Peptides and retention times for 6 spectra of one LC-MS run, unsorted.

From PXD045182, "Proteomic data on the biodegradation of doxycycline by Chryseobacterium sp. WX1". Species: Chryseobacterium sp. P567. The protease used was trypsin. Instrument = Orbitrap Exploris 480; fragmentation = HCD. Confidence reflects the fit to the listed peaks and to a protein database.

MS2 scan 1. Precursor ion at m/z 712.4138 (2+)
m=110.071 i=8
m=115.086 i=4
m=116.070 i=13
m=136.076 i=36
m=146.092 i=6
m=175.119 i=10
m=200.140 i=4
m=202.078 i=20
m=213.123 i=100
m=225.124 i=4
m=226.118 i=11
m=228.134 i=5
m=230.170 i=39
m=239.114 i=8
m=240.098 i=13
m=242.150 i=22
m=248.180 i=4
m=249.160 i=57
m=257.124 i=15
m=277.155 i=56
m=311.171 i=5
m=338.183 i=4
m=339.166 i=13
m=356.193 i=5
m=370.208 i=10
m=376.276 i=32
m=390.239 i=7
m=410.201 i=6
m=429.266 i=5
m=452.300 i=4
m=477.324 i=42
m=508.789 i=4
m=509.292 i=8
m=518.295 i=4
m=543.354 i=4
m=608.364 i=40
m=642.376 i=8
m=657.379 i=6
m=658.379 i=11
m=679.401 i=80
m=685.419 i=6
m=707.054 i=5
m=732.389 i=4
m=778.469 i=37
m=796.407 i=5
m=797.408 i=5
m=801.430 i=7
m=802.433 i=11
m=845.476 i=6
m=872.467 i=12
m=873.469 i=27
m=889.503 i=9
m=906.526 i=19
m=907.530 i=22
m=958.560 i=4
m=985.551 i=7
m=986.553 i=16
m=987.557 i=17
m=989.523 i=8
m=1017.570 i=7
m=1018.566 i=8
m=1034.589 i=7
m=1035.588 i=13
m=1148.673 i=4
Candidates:
* YLIQQVAMTK[TMT6plex], 99%
Identified fragments:
m=110.071 i=8 n/a
m=115.086 i=4 n/a
m=116.070 i=13 n/a
m=136.076 i=36 immonium Y
m=146.092 i=6 n/a
m=175.119 i=10 n/a
m=200.140 i=4 int QV-CO
m=202.078 i=20 n/a
m=213.123 i=100 n/a
m=225.124 i=4 n/a
m=226.118 i=11 n/a
m=228.134 i=5 int QV
m=230.170 i=39 tag ion
m=239.114 i=8 n/a
m=240.098 i=13 n/a
m=242.150 i=22 int IQ
m=248.180 i=4 n/a
m=249.160 i=57 a2
m=257.124 i=15 int QQ
m=277.155 i=56 b2
m=311.171 i=5 n/a
m=338.183 i=4 n/a
m=339.166 i=13 n/a
m=356.193 i=5 int QQV
m=370.208 i=10 int IQQ
m=376.276 i=32 y1
m=390.239 i=7 b3
m=410.201 i=6 n/a
m=429.266 i=5 n/a
m=452.300 i=4 n/a
m=477.324 i=42 y2
m=508.789 i=4 y7-H2O(2+)
m=509.292 i=8 n/a
m=518.295 i=4 b4
m=543.354 i=4 n/a
m=608.364 i=40 y3
m=642.376 i=8 n/a
m=657.379 i=6 n/a
m=658.379 i=11 n/a
m=679.401 i=80 y4
m=685.419 i=6 n/a
m=707.054 i=5 n/a
m=732.389 i=4 n/a
m=778.469 i=37 y5
m=796.407 i=5 n/a
m=797.408 i=5 n/a
m=801.430 i=7 n/a
m=802.433 i=11 n/a
m=845.476 i=6 n/a
m=872.467 i=12 n/a
m=873.469 i=27 n/a
m=889.503 i=9 y6-NH3
m=906.526 i=19 y6
m=907.530 i=22 y6 isotope
m=958.560 i=4 n/a
m=985.551 i=7 n/a
m=986.553 i=16 n/a
m=987.557 i=17 n/a
m=989.523 i=8 n/a
m=1017.570 i=7 n/a
m=1018.566 i=8 n/a
m=1034.589 i=7 y7
m=1035.588 i=13 n/a
m=1148.673 i=4 n/a
Elution time: 31.1 minutes

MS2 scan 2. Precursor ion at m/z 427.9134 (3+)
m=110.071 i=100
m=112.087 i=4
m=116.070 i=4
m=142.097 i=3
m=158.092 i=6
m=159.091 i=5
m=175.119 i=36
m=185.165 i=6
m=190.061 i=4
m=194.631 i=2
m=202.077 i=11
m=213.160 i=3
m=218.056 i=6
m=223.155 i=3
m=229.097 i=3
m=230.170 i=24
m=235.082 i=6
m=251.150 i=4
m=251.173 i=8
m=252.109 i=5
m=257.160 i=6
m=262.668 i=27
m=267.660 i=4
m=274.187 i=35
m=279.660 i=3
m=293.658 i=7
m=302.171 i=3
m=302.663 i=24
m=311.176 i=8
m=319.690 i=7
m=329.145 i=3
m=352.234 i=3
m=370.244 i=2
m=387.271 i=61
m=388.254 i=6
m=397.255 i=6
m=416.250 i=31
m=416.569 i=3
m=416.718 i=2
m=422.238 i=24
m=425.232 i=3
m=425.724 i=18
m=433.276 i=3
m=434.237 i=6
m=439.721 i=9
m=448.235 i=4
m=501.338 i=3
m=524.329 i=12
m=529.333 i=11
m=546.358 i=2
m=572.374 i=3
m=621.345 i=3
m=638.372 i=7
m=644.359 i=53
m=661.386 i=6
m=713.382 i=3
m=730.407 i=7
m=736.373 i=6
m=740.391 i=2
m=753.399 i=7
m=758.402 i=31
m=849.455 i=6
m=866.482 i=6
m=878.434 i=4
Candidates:
* [TMT6plex]-WIDNHLVR, 99%
Identified fragments:
m=110.071 i=100 immonium H
m=112.087 i=4 immonium R-NH3
m=116.070 i=4 n/a
m=142.097 i=3 n/a
m=158.092 i=6 y1-NH3
m=159.091 i=5 immonium W
m=175.119 i=36 y1
m=185.165 i=6 int LV-CO
m=190.061 i=4 n/a
m=194.631 i=2 n/a
m=202.077 i=11 n/a
m=213.160 i=3 int LV
m=218.056 i=6 n/a
m=223.155 i=3 int HL-CO
m=229.097 i=3 n/a
m=230.170 i=24 tag ion
m=235.082 i=6 n/a
m=251.150 i=4 int HL
m=251.173 i=8 n/a
m=252.109 i=5 int NH
m=257.160 i=6 y2-NH3
m=262.668 i=27 y4(2+)
m=267.660 i=4 n/a
m=274.187 i=35 y2
m=279.660 i=3 n/a
m=293.658 i=7 n/a
m=302.171 i=3 n/a
m=302.663 i=24 n/a
m=311.176 i=8 y5-NH3(2+)
m=319.690 i=7 y5(2+)
m=329.145 i=3 n/a
m=352.234 i=3 n/a
m=370.244 i=2 y3-NH3
m=387.271 i=61 y3
m=388.254 i=6 a1
m=397.255 i=6 n/a
m=416.250 i=31 b1
m=416.569 i=3 n/a
m=416.718 i=2 n/a
m=422.238 i=24 parent-NH3(3+)
m=425.232 i=3 y7-NH3(2+)
m=425.724 i=18 n/a
m=433.276 i=3 n/a
m=434.237 i=6 n/a
m=439.721 i=9 b5-NH3(2+)
m=448.235 i=4 b5(2+)
m=501.338 i=3 a2
m=524.329 i=12 y4
m=529.333 i=11 b2
m=546.358 i=2 n/a
m=572.374 i=3 n/a
m=621.345 i=3 y5-NH3
m=638.372 i=7 y5
m=644.359 i=53 b3
m=661.386 i=6 n/a
m=713.382 i=3 n/a
m=730.407 i=7 a4
m=736.373 i=6 y6-NH3
m=740.391 i=2 b4-H2O
m=753.399 i=7 y6
m=758.402 i=31 b4
m=849.455 i=6 y7-NH3
m=866.482 i=6 y7
m=878.434 i=4 b5-NH3
Elution time: 26.9 minutes

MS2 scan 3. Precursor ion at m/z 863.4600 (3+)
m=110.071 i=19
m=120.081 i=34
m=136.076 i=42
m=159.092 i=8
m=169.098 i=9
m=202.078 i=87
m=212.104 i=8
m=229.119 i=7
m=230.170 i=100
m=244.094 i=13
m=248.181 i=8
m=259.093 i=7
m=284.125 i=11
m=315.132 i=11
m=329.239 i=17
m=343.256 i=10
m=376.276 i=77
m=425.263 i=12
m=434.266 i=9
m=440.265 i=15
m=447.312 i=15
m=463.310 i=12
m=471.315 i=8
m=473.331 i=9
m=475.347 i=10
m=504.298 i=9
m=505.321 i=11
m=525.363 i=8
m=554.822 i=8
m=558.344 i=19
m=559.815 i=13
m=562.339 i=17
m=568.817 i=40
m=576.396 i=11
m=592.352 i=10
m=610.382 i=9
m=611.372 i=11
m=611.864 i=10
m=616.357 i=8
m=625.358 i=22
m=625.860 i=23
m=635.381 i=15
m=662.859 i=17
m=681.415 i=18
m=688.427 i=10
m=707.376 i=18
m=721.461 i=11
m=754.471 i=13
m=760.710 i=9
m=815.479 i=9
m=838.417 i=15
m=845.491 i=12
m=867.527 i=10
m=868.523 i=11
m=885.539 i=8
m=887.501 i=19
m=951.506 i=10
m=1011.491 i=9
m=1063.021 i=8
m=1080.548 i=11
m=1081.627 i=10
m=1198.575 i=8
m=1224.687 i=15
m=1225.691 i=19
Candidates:
* [TMT6plex]-QVTPVNNVNEALELMDSEK[TMT6plex], 95%
Identified fragments:
m=110.071 i=19 n/a
m=120.081 i=34 n/a
m=136.076 i=42 n/a
m=159.092 i=8 n/a
m=169.098 i=9 n/a
m=202.078 i=87 n/a
m=212.104 i=8 n/a
m=229.119 i=7 n/a
m=230.170 i=100 tag ion
m=244.094 i=13 n/a
m=248.181 i=8 n/a
m=259.093 i=7 n/a
m=284.125 i=11 n/a
m=315.132 i=11 int NEA
m=329.239 i=17 n/a
m=343.256 i=10 n/a
m=376.276 i=77 y1
m=425.263 i=12 n/a
m=434.266 i=9 n/a
m=440.265 i=15 b2-NH3
m=447.312 i=15 n/a
m=463.310 i=12 n/a
m=471.315 i=8 n/a
m=473.331 i=9 n/a
m=475.347 i=10 n/a
m=504.298 i=9 n/a
m=505.321 i=11 y2
m=525.363 i=8 n/a
m=554.822 i=8 n/a
m=558.344 i=19 b3
m=559.815 i=13 n/a
m=562.339 i=17 n/a
m=568.817 i=40 n/a
m=576.396 i=11 n/a
m=592.352 i=10 y3
m=610.382 i=9 n/a
m=611.372 i=11 n/a
m=611.864 i=10 n/a
m=616.357 i=8 n/a
m=625.358 i=22 n/a
m=625.860 i=23 n/a
m=635.381 i=15 n/a
m=662.859 i=17 n/a
m=681.415 i=18 n/a
m=688.427 i=10 n/a
m=707.376 i=18 y4
m=721.461 i=11 n/a
m=754.471 i=13 b5
m=760.710 i=9 n/a
m=815.479 i=9 n/a
m=838.417 i=15 y5
m=845.491 i=12 n/a
m=867.527 i=10 n/a
m=868.523 i=11 b6
m=885.539 i=8 n/a
m=887.501 i=19 n/a
m=951.506 i=10 y6
m=1011.491 i=9 n/a
m=1063.021 i=8 n/a
m=1080.548 i=11 y7
m=1081.627 i=10 b8
m=1198.575 i=8 n/a
m=1224.687 i=15 n/a
m=1225.691 i=19 n/a
Elution time: 41.8 minutes

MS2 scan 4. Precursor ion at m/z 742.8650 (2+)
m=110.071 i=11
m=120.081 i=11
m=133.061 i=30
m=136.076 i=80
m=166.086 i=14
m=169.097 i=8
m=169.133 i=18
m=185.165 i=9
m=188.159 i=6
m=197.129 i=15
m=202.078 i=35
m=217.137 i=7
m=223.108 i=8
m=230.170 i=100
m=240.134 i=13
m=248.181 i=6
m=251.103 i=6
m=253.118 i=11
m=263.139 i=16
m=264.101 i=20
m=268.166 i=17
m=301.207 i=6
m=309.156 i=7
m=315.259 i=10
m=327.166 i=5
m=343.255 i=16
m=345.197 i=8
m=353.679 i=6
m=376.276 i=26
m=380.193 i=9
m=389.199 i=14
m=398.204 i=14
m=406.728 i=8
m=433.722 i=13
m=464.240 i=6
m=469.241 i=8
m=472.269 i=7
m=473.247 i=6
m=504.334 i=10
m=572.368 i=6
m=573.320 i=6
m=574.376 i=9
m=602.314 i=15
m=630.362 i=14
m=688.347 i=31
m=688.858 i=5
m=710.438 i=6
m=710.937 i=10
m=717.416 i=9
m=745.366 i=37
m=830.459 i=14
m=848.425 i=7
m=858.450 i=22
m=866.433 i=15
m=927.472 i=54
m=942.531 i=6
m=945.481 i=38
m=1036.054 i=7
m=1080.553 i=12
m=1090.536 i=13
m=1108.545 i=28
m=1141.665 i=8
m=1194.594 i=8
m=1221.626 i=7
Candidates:
* [TMT6plex]-QNTDGISYLMN, 99%
Identified fragments:
m=110.071 i=11 n/a
m=120.081 i=11 n/a
m=133.061 i=30 y1
m=136.076 i=80 immonium Y
m=166.086 i=14 n/a
m=169.097 i=8 n/a
m=169.133 i=18 n/a
m=185.165 i=9 n/a
m=188.159 i=6 n/a
m=197.129 i=15 n/a
m=202.078 i=35 n/a
m=217.137 i=7 n/a
m=223.108 i=8 n/a
m=230.170 i=100 tag ion
m=240.134 i=13 n/a
m=248.181 i=6 n/a
m=251.103 i=6 n/a
m=253.118 i=11 n/a
m=263.139 i=16 n/a
m=264.101 i=20 y2
m=268.166 i=17 n/a
m=301.207 i=6 n/a
m=309.156 i=7 n/a
m=315.259 i=10 n/a
m=327.166 i=5 n/a
m=343.255 i=16 n/a
m=345.197 i=8 n/a
m=353.679 i=6 n/a
m=376.276 i=26 n/a
m=380.193 i=9 n/a
m=389.199 i=14 n/a
m=398.204 i=14 n/a
m=406.728 i=8 n/a
m=433.722 i=13 n/a
m=464.240 i=6 n/a
m=469.241 i=8 n/a
m=472.269 i=7 b2
m=473.247 i=6 n/a
m=504.334 i=10 n/a
m=572.368 i=6 n/a
m=573.320 i=6 b3
m=574.376 i=9 n/a
m=602.314 i=15 n/a
m=630.362 i=14 n/a
m=688.347 i=31 b4
m=688.858 i=5 n/a
m=710.438 i=6 n/a
m=710.937 i=10 n/a
m=717.416 i=9 n/a
m=745.366 i=37 b5
m=830.459 i=14 a6
m=848.425 i=7 n/a
m=858.450 i=22 b6
m=866.433 i=15 n/a
m=927.472 i=54 b7-H2O
m=942.531 i=6 n/a
m=945.481 i=38 b7
m=1036.054 i=7 n/a
m=1080.553 i=12 a8
m=1090.536 i=13 b8-H2O
m=1108.545 i=28 b8
m=1141.665 i=8 n/a
m=1194.594 i=8 n/a
m=1221.626 i=7 b9
Elution time: 33.0 minutes

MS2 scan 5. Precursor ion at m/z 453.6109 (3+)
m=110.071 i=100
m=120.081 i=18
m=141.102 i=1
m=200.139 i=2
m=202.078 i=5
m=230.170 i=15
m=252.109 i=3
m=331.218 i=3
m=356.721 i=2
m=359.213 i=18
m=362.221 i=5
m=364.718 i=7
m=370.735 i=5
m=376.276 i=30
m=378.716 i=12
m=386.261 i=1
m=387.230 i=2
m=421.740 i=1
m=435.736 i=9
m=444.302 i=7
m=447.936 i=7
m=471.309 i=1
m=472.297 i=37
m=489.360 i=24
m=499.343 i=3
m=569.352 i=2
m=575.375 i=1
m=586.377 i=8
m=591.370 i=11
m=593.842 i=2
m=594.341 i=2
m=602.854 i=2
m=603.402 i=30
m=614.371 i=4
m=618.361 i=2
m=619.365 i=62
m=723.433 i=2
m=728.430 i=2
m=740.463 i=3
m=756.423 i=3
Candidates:
* [TMT6plex]-EIFHNLK[TMT6plex], 99%
Identified fragments:
m=110.071 i=100 immonium H
m=120.081 i=18 immonium F
m=141.102 i=1 n/a
m=200.139 i=2 n/a
m=202.078 i=5 n/a
m=230.170 i=15 tag ion
m=252.109 i=3 int HN
m=331.218 i=3 a1
m=356.721 i=2 n/a
m=359.213 i=18 b1
m=362.221 i=5 y4-NH3(2+)
m=364.718 i=7 n/a
m=370.735 i=5 y4(2+)
m=376.276 i=30 y1
m=378.716 i=12 b4(2+)
m=386.261 i=1 n/a
m=387.230 i=2 n/a
m=421.740 i=1 n/a
m=435.736 i=9 b5(2+)
m=444.302 i=7 a2
m=447.936 i=7 parent-NH3(3+)
m=471.309 i=1 n/a
m=472.297 i=37 b2
m=489.360 i=24 y2
m=499.343 i=3 n/a
m=569.352 i=2 n/a
m=575.375 i=1 n/a
m=586.377 i=8 y3-NH3
m=591.370 i=11 a3
m=593.842 i=2 n/a
m=594.341 i=2 n/a
m=602.854 i=2 n/a
m=603.402 i=30 y3
m=614.371 i=4 n/a
m=618.361 i=2 n/a
m=619.365 i=62 b3
m=723.433 i=2 y4-NH3
m=728.430 i=2 a4
m=740.463 i=3 y4
m=756.423 i=3 b4
Elution time: 27.8 minutes

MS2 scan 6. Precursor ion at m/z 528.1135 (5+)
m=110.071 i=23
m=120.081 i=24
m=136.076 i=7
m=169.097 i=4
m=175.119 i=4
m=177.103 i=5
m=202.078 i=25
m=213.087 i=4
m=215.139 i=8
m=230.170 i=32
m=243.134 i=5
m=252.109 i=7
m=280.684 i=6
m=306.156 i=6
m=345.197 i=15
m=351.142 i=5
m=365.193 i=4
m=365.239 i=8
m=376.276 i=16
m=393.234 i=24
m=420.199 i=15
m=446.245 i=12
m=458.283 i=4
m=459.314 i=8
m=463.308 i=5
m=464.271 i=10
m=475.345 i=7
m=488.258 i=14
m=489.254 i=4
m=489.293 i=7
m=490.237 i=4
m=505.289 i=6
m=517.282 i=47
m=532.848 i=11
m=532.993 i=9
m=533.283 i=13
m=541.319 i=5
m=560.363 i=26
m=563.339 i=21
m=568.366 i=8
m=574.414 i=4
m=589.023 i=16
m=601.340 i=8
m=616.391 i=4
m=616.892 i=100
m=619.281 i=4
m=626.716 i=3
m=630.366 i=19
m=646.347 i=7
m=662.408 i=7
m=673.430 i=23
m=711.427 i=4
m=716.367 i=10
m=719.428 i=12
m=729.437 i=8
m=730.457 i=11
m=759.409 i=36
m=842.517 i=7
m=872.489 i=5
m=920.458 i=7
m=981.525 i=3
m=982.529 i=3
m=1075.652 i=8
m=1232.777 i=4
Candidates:
* [TMT6plex]-N[Deamidated]TAIEIPAHNIPAFK[TMT6plex]PSK[TMT6plex], 99%
Identified fragments:
m=110.071 i=23 immonium H
m=120.081 i=24 immonium F
m=136.076 i=7 n/a
m=169.097 i=4 int PA
m=175.119 i=4 n/a
m=177.103 i=5 n/a
m=202.078 i=25 n/a
m=213.087 i=4 n/a
m=215.139 i=8 int IE-CO
m=230.170 i=32 tag ion
m=243.134 i=5 int IE
m=252.109 i=7 int HN
m=280.684 i=6 y3(2+)
m=306.156 i=6 int PAH
m=345.197 i=15 b1
m=351.142 i=5 n/a
m=365.193 i=4 int HNI
m=365.239 i=8 n/a
m=376.276 i=16 y1
m=393.234 i=24 n/a
m=420.199 i=15 int PAHN
m=446.245 i=12 b2
m=458.283 i=4 n/a
m=459.314 i=8 y4(2+)
m=463.308 i=5 y2
m=464.271 i=10 n/a
m=475.345 i=7 n/a
m=488.258 i=14 n/a
m=489.254 i=4 n/a
m=489.293 i=7 n/a
m=490.237 i=4 n/a
m=505.289 i=6 n/a
m=517.282 i=47 b3
m=532.848 i=11 y5(2+)
m=532.993 i=9 y10(3+)
m=533.283 i=13 int PAHNI
m=541.319 i=5 n/a
m=560.363 i=26 y3
m=563.339 i=21 n/a
m=568.366 i=8 y6(2+)
m=574.414 i=4 n/a
m=589.023 i=16 y12(3+)
m=601.340 i=8 n/a
m=616.391 i=4 n/a
m=616.892 i=100 y7(2+)
m=619.281 i=4 n/a
m=626.716 i=3 y13(3+)
m=630.366 i=19 b4
m=646.347 i=7 b10(2+)
m=662.408 i=7 n/a
m=673.430 i=23 y8(2+)
m=711.427 i=4 n/a
m=716.367 i=10 n/a
m=719.428 i=12 n/a
m=729.437 i=8 n/a
m=730.457 i=11 y9(2+)
m=759.409 i=36 b5
m=842.517 i=7 n/a
m=872.489 i=5 b6
m=920.458 i=7 n/a
m=981.525 i=3 n/a
m=982.529 i=3 n/a
m=1075.652 i=8 n/a
m=1232.777 i=4 y7
Elution time: 34.2 minutes